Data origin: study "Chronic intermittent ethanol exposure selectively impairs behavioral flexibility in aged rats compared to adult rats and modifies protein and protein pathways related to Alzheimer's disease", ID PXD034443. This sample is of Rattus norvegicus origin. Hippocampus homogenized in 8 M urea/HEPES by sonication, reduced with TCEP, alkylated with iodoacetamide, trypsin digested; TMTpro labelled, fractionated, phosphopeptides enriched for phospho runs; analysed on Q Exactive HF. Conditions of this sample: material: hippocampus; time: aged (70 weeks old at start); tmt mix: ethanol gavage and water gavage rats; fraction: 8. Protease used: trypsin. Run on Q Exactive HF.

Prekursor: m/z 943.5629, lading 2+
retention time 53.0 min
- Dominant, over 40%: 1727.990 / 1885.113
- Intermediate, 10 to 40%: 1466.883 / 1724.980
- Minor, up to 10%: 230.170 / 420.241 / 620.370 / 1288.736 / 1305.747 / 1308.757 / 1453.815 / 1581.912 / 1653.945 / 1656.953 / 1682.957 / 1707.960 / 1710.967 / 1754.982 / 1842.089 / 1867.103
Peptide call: (tmtpro)-DALK(tmtpro)TEFK(tmtpro) plus a sodium ion in place of a proton (+21.982 Da), site not determined - 40%; else something unlisted - 60%
Observed mass: 1885.111 Da
Peak assignments: 1466.883 y7 | 420.241 b1 +(tmtpro)-D | 1288.736 b6